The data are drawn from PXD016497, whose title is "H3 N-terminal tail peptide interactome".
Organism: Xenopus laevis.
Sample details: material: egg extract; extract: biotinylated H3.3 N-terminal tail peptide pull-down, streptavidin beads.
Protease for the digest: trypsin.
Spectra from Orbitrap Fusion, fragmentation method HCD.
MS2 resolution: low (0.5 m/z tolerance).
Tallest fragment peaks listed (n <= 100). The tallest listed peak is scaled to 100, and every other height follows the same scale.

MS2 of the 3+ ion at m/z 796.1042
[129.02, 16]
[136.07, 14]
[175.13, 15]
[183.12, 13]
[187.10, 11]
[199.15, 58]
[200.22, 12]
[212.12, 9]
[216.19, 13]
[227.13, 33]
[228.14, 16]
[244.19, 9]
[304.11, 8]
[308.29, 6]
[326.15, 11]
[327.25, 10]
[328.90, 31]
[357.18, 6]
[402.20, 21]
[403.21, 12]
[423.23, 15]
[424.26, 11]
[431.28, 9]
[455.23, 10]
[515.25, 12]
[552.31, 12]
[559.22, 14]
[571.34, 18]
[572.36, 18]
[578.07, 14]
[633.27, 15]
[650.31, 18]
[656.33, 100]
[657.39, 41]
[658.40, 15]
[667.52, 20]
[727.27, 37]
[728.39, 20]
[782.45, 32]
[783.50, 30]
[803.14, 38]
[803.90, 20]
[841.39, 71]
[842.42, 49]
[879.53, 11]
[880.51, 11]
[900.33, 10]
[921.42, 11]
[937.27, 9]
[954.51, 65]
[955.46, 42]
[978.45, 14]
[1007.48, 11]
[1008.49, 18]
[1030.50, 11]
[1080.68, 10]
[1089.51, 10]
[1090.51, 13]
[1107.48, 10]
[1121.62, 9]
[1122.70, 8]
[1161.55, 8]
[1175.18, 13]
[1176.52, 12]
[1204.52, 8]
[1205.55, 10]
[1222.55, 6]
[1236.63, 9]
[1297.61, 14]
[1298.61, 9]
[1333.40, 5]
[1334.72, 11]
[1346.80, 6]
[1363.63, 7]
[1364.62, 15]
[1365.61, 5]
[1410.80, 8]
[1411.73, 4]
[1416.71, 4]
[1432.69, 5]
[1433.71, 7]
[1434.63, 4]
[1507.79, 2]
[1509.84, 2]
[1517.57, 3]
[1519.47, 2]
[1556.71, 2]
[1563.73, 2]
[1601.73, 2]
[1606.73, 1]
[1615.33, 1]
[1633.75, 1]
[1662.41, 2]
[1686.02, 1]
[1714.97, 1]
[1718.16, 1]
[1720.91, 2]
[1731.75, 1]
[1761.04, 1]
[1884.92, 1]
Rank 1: LLSKEPNPPIDEVINAPGVVER
Assignment confidence: 99%
Modified residues: none
Precursor error: +0.2 ppm
Backbone bonds with an ion: 17 of 21
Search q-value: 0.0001
Source protein: Importin subunit alpha (kpna6.L, Q70PC5)
Organism: Xenopus laevis
Peak labels: 175.13 [y_1], 304.11 [y_2], 403.21 [y_3], 559.22 [y_5], 656.33 [y_6], 328.90 [y_6^2+], 727.27 [y_7], 841.39 [y_8], 954.51 [y_9], 1297.61 [y_12], 1410.80 [y_13], 1507.79 [y_14], 803.14 [y_15^2+], 1080.68 [y_20^2+], 227.13 [b_2], 571.34 [b_5], 782.45 [b_7], 879.53 [b_8], 1089.51 [b_10], 1204.52 [b_11], 667.52 [b_12^2+], 1432.69 [b_13], 1884.92 [b_18], 650.31 [b_6-H2O], 199.15 [a_2], 657.39 [y_6 isotope], 728.39 [y_7 isotope], 842.42 [y_8 isotope], 955.46 [y_9 isotope], 1298.61 [y_12 isotope], 1411.73 [y_13 isotope]